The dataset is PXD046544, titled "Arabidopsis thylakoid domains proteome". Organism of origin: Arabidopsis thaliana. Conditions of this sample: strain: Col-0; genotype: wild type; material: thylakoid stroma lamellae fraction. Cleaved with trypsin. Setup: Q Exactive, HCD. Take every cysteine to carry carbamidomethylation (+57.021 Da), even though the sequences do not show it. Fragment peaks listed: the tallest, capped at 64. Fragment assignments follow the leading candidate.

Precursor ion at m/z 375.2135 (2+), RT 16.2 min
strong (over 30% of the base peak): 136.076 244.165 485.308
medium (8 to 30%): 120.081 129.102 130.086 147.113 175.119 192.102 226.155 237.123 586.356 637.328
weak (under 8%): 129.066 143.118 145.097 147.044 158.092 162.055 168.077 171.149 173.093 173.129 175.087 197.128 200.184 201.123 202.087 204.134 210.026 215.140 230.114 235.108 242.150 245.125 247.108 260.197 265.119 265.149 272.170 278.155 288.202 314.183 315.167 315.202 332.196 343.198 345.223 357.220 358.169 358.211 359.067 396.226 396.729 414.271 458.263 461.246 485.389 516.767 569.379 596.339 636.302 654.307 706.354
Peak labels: {"147.113": "y1 +K", "244.165": "y2 +P", "414.271": "y4 +GL", "485.308": "y5 +A", "586.356": "y6 +T", "265.119": "b2 +YT", "129.102": "y1-H2O", "130.086": "y1-NH3", "226.155": "y2-H2O", "247.108": "b2-H2O", "237.123": "a2", "129.066": "int. AG", "145.097": "int. TA-CO", "173.093": "int. TA", "230.114": "int. TAG", "242.150": "int. AGL", "343.198": "int. TAGL", "136.076": "Y immonium"}
Best hit: YTAGLPK
Posterior probability: 99%
Error: +0.7 ppm | Explained intensity: 66% | Bonds covered: 5 of 6